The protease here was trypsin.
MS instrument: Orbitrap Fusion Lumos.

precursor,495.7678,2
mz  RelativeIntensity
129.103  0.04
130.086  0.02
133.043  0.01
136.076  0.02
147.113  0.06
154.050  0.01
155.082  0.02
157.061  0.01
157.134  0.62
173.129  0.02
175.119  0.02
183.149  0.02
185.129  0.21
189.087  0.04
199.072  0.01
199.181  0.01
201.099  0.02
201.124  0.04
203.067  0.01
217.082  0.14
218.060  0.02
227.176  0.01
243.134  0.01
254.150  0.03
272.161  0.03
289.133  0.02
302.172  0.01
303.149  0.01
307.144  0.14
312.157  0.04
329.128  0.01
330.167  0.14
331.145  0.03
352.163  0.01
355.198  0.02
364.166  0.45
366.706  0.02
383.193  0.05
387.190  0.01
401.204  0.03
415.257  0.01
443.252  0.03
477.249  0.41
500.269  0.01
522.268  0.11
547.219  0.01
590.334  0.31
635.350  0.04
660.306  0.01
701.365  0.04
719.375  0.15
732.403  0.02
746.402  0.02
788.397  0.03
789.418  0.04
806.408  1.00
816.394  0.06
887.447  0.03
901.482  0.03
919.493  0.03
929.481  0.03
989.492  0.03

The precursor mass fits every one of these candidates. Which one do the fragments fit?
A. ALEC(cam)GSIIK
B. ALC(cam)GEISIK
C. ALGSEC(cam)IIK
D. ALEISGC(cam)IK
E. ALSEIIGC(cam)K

Candidate E. Count of matched b and y ions: 4 for A, 4 for B, 4 for C, 5 for D and 11 for E.

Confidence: 0.99
Ions assigned: y1 at 147.113, y2 at 307.144, y3 at 364.166, y4 at 477.249, y5 at 590.334, y6 at 719.375, y7 at 806.408, y8 at 919.493, b2 at 185.129, b3 at 272.161, b4 at 401.204, y1-H2O at 129.103, y1-NH3 at 130.086, y2-H2O at 289.133, y6-H2O at 701.365, y7-H2O at 788.397, y8-H2O at 901.482, b3-H2O at 254.150, b4-H2O at 383.193, a2 at 157.134, LS-CO internal at 173.129, SE-CO internal at 189.087, SE-H2O internal at 199.072, II-CO internal at 199.181, LS internal at 201.124, SE internal at 217.082, GC(cam) internal at 218.060, II internal at 227.176, EI internal at 243.134, LSE-H2O internal at 312.157, LSE internal at 330.167, IGC(cam) internal at 331.145, LSEI internal at 443.252, imm. C(cam) at 133.043